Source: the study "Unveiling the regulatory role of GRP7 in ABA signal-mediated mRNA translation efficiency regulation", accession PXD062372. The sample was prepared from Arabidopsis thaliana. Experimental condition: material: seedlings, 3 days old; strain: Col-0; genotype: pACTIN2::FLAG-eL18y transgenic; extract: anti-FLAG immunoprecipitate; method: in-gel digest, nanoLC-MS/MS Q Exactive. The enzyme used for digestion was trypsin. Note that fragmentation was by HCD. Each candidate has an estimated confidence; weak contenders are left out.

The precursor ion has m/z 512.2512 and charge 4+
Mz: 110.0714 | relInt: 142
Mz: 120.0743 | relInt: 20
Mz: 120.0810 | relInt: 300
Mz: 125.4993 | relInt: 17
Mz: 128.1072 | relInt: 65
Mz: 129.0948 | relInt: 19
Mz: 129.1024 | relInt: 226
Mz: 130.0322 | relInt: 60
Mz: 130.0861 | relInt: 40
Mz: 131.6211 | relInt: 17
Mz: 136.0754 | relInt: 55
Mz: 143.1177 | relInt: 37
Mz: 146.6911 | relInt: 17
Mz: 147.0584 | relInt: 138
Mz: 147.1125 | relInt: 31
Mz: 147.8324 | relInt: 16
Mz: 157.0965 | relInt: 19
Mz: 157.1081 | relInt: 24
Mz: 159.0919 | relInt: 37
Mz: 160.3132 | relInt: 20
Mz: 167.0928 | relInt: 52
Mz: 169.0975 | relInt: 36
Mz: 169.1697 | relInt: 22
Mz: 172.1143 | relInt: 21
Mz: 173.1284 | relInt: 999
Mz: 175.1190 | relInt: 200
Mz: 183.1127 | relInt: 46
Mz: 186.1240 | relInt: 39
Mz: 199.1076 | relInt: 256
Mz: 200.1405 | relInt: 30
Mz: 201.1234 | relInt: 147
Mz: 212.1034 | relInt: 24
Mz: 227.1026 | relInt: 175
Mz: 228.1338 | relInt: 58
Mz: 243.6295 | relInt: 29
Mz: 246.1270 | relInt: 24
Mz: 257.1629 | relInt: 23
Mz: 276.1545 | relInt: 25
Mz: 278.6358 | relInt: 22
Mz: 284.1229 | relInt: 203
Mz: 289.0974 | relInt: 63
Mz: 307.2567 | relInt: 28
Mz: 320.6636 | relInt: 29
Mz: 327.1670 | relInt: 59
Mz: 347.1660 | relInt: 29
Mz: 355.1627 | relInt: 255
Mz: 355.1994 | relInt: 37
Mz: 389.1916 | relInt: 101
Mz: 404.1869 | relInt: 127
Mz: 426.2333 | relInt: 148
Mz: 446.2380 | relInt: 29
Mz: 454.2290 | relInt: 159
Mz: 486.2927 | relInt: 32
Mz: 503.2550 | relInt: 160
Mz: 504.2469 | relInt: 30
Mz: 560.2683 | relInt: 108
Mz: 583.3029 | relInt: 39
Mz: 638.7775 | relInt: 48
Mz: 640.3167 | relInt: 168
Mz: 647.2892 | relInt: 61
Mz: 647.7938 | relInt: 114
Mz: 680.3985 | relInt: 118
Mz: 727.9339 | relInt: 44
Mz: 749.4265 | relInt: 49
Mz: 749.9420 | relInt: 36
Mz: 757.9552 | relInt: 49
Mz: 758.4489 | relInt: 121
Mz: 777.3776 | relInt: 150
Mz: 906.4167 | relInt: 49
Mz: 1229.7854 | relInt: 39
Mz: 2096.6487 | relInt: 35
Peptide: SIPEGAVIC[Carbamidomethyl]NVEHHVGD[Carbamidomethyl]R
Est. probability: 0.55
Lower-ranked matches: SIPEGAVIC[Carbamidomethyl]NVEHH[Carbamidomethyl]VGDR, 0.20
Interpreted peaks (first sequence): a2 173.13, internal PE-CO 199.11, internal PEGA 355.16, internal VG-CO 129.10, internal PEG 284.12, y1 175.12, internal PE 227.10, y5 640.32, y4 503.26, internal PEGAV 454.23, y6 777.38, b2 201.12, imm. H 110.07, y3 404.19, y9 2+ 560.27, y6 2+ 389.19, internal GAV 228.13, y7 906.42, b8-H2O 749.43, b2-H2O 183.11, y2 347.17, y5 2+ 320.66, y1-H2O 157.11, internal VG 157.10